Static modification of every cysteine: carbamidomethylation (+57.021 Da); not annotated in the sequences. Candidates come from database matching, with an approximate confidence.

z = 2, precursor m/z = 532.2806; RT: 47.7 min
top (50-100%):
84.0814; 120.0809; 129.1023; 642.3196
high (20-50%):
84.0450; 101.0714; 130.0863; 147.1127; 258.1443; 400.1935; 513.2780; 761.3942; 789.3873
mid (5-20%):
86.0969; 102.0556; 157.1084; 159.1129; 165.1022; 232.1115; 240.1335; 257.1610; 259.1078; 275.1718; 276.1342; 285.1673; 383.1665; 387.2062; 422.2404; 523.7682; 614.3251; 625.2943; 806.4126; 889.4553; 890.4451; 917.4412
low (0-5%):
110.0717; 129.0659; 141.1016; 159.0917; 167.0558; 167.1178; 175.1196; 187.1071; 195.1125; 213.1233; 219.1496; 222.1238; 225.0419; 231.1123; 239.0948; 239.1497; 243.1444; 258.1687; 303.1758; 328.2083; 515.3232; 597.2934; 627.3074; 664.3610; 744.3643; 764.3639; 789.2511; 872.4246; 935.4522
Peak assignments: 147.1127 is y1 +K | 275.1718 is y2 +Q | 422.2404 is y3 +F | 664.3610 is y5 +IE | 285.1673 is b2 +RQ | 400.1935 is b3 +D | 513.2780 is b4 +I | 642.3196 is b5 +E | 789.3873 is b6 +F | 917.4412 is b7 +Q | 129.1023 is y1-H2O | 130.0863 is y1-NH3 | 257.1610 is y2-H2O | 258.1443 is y2-NH3 | 383.1665 is b3-NH3 | 625.2943 is b5-NH3 | 614.3251 is a5 | 761.3942 is a6 | 889.4553 is a7 | 523.7682 is parent-NH3²⁺ | 276.1342 is int. FQ | 84.0450 is imm. E-H2O | 84.0814 is imm. K-NH3 | 86.0969 is imm. L/I | 101.0714 is imm. Q | 102.0556 is imm. E | 120.0809 is imm. F
Candidates, best first:
1. RQDIEFQK, probability 99%
Bonds covered: 6 of 7
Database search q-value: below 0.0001
Protein: Uncharacterized protein (LOC100500338, I1KYW8)
Measured neutral mass: 1062.547 Da

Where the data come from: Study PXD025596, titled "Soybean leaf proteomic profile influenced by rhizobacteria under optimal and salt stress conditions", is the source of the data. Derived from Glycine max. Sample conditions: material: leaf; setting: growth chamber, vermiculite; time: 28 days after planting. Protease: trypsin. Acquired on Q Exactive HF.